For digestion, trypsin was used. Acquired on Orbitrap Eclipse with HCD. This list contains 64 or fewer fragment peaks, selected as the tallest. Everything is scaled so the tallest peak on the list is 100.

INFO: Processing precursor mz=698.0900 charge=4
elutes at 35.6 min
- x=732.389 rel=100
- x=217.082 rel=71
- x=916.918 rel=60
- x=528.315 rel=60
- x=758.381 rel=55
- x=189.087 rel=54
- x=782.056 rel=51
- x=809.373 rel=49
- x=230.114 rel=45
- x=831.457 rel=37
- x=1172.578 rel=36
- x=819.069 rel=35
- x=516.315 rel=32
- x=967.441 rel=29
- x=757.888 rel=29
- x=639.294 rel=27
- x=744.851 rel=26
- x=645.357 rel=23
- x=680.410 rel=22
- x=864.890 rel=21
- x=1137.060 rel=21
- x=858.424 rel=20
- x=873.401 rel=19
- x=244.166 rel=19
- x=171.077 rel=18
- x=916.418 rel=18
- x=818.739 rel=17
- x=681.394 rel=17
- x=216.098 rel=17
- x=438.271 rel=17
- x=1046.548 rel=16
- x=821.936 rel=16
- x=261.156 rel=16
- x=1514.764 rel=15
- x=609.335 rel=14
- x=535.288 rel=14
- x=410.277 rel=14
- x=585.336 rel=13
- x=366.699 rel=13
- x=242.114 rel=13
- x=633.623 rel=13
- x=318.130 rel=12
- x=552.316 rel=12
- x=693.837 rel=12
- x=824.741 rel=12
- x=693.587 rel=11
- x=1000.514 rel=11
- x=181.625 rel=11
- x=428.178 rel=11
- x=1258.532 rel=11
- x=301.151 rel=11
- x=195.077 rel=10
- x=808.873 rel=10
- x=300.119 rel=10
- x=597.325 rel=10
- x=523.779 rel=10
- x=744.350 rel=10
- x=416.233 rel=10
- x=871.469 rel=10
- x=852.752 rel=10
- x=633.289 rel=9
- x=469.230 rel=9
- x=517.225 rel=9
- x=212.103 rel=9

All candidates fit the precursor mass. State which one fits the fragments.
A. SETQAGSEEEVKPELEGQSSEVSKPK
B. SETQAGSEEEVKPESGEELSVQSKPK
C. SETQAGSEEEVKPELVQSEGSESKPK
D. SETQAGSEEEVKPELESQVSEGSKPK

Pick D, SETQAGSEEEVKPELESQVSEGSKPK.

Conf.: almost certain, 99%
Peak annotations: 244.166 = y2, 516.315 = y5, 645.357 = y6, 732.389 = y7, 366.699 = y7 2+, 831.457 = y8, 416.233 = y8 2+, 1046.548 = y10, 523.779 = y10 2+, 1514.764 = y14, 757.888 = y14 2+, 821.936 = y15 2+, 871.469 = y16 2+, 1000.514 = y18 2+, 1137.060 = y21 2+, 758.381 = y21 3+, 1172.578 = y22 2+, 782.056 = y22 3+, 824.741 = y23 3+, 858.424 = y24 3+, 217.082 = b2, 318.130 = b3, 517.225 = b5, 300.119 = b3-H2O, 428.178 = b4-H2O, 189.087 = a2, 693.587 = precursor-H2O 4+, 693.837 = precursor-NH3 4+, 212.103 = TQ-H2O internal, 216.098 = SQ internal, 230.114 = TQ internal, 301.151 = TQA internal, 469.230 = PELE internal